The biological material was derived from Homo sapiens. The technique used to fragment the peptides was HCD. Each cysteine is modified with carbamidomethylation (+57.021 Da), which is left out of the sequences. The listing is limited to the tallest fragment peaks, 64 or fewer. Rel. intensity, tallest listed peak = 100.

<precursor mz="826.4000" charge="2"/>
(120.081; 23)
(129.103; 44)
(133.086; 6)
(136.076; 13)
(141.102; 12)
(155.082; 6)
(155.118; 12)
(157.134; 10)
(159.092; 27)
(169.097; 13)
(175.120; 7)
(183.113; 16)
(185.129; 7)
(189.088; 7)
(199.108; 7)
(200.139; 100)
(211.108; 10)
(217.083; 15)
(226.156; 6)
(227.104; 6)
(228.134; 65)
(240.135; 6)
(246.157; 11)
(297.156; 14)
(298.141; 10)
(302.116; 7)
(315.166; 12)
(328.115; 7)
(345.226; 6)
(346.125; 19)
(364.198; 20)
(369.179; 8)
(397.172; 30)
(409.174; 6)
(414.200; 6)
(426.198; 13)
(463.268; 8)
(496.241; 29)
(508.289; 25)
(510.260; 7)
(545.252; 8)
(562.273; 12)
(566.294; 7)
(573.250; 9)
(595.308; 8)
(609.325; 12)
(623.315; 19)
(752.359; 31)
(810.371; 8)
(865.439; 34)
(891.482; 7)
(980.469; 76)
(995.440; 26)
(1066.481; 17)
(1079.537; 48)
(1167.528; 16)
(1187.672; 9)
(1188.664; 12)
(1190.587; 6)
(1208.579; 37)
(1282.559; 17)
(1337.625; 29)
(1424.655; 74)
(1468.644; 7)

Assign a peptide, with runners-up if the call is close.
{"NLSEEVDLEDYVAR": "99%"}

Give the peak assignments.
175.120 [y1]; 246.157 [y2]; 345.226 [y3]; 508.289 [y4]; 623.315 [y5]; 752.359 [y6]; 865.439 [y7]; 980.469 [y8]; 1079.537 [y9]; 1208.579 [y10]; 1337.625 [y11]; 1424.655 [y12]; 228.134 [b2]; 315.166 [b3]; 573.250 [b5]; 211.108 [b2-17]; 297.156 [b3-18]; 298.141 [b3-17]; 426.198 [b4-18]; 200.139 [a2]; 189.088 [int. SE-28]; 217.083 [int. SE]; 328.115 [int. SEE-18]; 346.125 [int. SEE]; 136.076 [immonium Y]

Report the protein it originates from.
26S proteasome regulatory subunit 6B (PSMC4, P43686), residues 353 to 366.

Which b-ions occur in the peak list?
b2, b3 and b5.